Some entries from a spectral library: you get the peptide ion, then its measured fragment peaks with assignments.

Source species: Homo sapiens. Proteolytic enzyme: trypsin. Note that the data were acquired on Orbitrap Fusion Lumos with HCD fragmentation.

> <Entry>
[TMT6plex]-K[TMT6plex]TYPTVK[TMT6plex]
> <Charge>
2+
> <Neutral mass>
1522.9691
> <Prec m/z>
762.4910
(120.081 5)
(122.403 5)
(136.075 6) (Y immonium)
(156.123 6)
(173.150 9)
(174.276 5)
(175.118 6)
(175.157 6)
(178.325 82)
(179.143 5)
(186.153 6)
(195.701 5)
(212.245 6)
(230.170 100) (tag ion)
(248.182 7)
(263.731 6)
(346.302 6)
(376.276 52) (y1)
(460.323 6)
(475.344 10) (y2)
(529.316 7)
(559.431 20) (a1)
(587.429 53) (b1)
(644.455 11)
(660.483 9) (a2)
(673.446 74) (y4)
(683.940 8)
(684.933 9)
(688.478 29) (b2)
(702.455 9)
(740.476 27)
(753.486 15) (precursor-H2O^2)
(807.515 9)
(823.549 32) (a3)
(836.508 29) (y5)
(851.540 53) (b3)
(937.559 36) (y6)
(1000.285 7)
(1005.607 10)
(1049.631 12)
(1065.102 8)
(1120.716 17) (a6)
(1148.707 19) (b6)
(1294.812 19)
(1351.814 7)
(1365.847 10)
(1366.853 55)
(1367.850 60)
(1368.863 68)
(1370.267 7)
Posterior probability: 98%

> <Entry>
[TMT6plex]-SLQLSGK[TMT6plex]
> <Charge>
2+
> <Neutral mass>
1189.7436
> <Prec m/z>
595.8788
(110.071 5)
(115.068 3)
(120.080 6)
(136.075 4)
(148.998 2)
(166.065 2)
(173.149 7)
(175.118 3)
(175.156 3)
(178.328 34)
(185.092 4)
(186.153 5)
(188.161 3)
(201.123 3) (internal LS)
(212.102 5)
(230.170 72) (tag ion)
(276.066 3)
(276.168 3)
(289.207 11) (a1)
(317.202 28) (b1)
(330.234 3)
(358.231 7)
(376.276 13) (y1)
(402.294 8) (a2)
(427.263 3)
(430.288 24) (b2)
(433.298 21) (y2)
(471.318 3)
(476.139 3)
(504.371 4)
(520.330 33) (y3)
(524.293 3)
(530.349 5) (a3)
(558.346 46) (b3)
(580.878 4)
(583.913 3)
(586.876 24) (precursor-H2O^2)
(587.368 16) (precursor-NH3^2)
(612.849 3)
(633.415 27) (y4)
(643.433 6) (a4)
(671.432 20) (b4)
(720.454 4)
(744.448 7) (y5-NH3)
(749.434 3)
(758.460 12) (b5)
(761.473 21) (y5)
(815.491 7) (b6)
(816.448 4)
(819.482 6)
(833.509 16)
(874.559 19) (y6)
(943.589 3)
(948.549 3)
(961.593 24)
(1005.605 4)
(1009.439 3)
(1016.615 9)
(1018.620 11)
(1032.653 4)
(1033.629 38)
(1034.630 58)
(1035.391 3)
(1035.639 100)
Posterior probability: 99%

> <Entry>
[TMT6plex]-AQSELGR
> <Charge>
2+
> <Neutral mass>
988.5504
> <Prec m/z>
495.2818
(110.071 40)
(112.086 8) (R-NH3 immonium)
(116.070 8)
(120.080 17)
(141.065 8)
(147.112 8)
(158.091 30) (y1-NH3)
(175.118 78) (y1)
(178.328 35)
(210.086 25)
(215.112 15) (y2-NH3)
(215.137 10)
(230.169 100) (tag ion)
(232.139 10) (y2)
(238.081 68)
(240.096 8)
(246.155 67)
(248.179 45)
(284.124 7)
(291.107 10)
(301.206 15) (b1)
(309.118 43)
(313.243 8)
(345.223 24) (y3)
(362.162 10)
(376.273 61)
(408.188 11)
(412.272 8)
(413.268 30)
(427.268 15)
(429.264 18) (b2)
(445.263 8)
(455.781 10)
(463.793 10)
(473.786 22)
(478.294 7)
(486.275 24) (precursor-H2O^2)
(487.301 8)
(489.357 10)
(501.284 18)
(505.315 14)
(516.295 20) (b3)
(529.272 15)
(561.293 8) (y5)
(588.350 10)
(603.401 8)
(614.369 11)
(617.342 25) (a4)
(618.397 12)
(645.337 76) (b4)
(663.915 10)
(664.397 11)
(689.359 9) (y6)
(730.425 8) (a5)
(733.394 7)
(747.432 10)
(758.415 26) (b5)
(760.391 22)
(815.430 26)
(817.408 10)
(831.424 14)
(831.564 14)
(832.429 44)
(833.432 72)
Posterior probability: 98%